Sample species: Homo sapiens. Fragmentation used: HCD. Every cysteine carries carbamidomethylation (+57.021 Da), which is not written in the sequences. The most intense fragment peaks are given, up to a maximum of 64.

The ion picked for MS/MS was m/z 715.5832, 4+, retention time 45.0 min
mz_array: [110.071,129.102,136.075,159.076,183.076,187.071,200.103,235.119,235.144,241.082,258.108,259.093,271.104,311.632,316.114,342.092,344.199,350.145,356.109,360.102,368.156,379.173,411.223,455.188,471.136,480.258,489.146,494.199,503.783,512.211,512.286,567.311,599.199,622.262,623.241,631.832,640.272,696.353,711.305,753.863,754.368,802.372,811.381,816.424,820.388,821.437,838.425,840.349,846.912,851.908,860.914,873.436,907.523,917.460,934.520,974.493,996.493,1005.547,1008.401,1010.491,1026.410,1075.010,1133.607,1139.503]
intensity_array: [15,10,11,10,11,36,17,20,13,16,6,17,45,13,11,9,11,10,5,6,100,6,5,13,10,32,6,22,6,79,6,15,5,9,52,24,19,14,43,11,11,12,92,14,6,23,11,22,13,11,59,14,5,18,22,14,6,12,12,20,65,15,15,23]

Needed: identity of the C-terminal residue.
D = aspartate.

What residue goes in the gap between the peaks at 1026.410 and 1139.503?
Here the gap is 113.093, a match for leucine or isoleucine (L/I) with its residue mass of 113.084.

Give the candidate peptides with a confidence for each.
DKVHPMILAQEEDDVLGEEAQGSPHD, confident, 98%

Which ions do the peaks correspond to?
110.071 [imm. H]; 159.076 [int. GE-28]; 187.071 [int. GE]; 200.103 [int. AQ]; 235.119 [int. HP]; 241.082 [int. EE-18]; 258.108 [int. QE]; 259.093 [int. EE]; 271.104 [y2]; 311.632 [y6-18^2]; 316.114 [int. GEE]; 342.092 [int. EDD-18]; 350.145 [y3-18]; 360.102 [int. EDD]; 368.156 [y3]; 379.173 [int. GSPH]; 411.223 [b7^2]; 455.188 [y4]; 480.258 [b4]; 489.146 [int. EEDD]; 494.199 [y5-18]; 512.211 [y5]; 567.311 [b10^2]; 622.262 [y6-18]; 623.241 [y6-17]; 631.832 [b11^2]; 640.272 [y6]; 696.353 [b12^2]; 711.305 [y7]; 753.863 [b13^2]; 754.368 [b13^2 iso1]; 802.372 [b22^3]; 811.381 [b14^2]; 821.437 [b7]; 840.349 [y8]; 851.908 [b15-18^2]; 860.914 [b15^2]; 917.460 [b16^2]; 934.520 [b8]; 1005.547 [b9]; 1008.401 [y10-18]; 1010.491 [b18^2]; 1026.410 [y10]; 1075.010 [b19^2]; 1133.607 [b10]; 1139.503 [y11]

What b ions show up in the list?
b4, b7, b8, b9, b10, b11, b12, b13, b14, b15, b16, b18, b19 and b22.

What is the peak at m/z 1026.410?
Ion y10 is the peak at m/z 1026.410: the last 10 residues (GEEAQGSPHD), charge 1+.